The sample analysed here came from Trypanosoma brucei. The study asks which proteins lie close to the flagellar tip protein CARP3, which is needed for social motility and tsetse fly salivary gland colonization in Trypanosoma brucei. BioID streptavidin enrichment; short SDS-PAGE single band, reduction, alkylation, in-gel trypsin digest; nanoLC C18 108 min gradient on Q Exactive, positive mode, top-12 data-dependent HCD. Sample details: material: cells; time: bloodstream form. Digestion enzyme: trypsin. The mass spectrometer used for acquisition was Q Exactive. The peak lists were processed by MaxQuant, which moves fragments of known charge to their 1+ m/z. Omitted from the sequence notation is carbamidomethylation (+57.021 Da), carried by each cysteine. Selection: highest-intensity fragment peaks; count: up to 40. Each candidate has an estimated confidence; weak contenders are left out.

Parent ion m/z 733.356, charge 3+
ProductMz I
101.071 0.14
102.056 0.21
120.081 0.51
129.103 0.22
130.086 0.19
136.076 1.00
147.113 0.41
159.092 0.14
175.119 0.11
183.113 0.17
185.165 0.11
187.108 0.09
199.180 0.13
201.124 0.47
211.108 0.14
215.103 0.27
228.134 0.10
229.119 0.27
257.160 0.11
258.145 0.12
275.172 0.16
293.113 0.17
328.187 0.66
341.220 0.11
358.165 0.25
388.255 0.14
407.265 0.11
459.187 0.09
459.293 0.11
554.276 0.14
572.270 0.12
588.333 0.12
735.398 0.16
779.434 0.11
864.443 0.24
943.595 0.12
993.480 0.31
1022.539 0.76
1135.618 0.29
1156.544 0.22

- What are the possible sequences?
  1. EVELTNDQLYEEFEAIQK | near certain, 99%

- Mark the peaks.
  imm(Y) 136.076
imm(F) 120.081
a2 201.124
y1 147.113
y8 993.480
b2 229.119
b3 358.165
y7 864.443
y9 1156.544
y1-H2O 129.103
a1 102.056
y1-NH3 130.086
int. YE 293.113
y6 735.398
y2 275.172
y3 388.255
imm(Q) 101.071
b5-H2O 554.276
b2-H2O 211.108
y5 588.333
y2-NH3 258.145
y2-H2O 257.160
y4 459.293

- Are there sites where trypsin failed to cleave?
  No site was missed.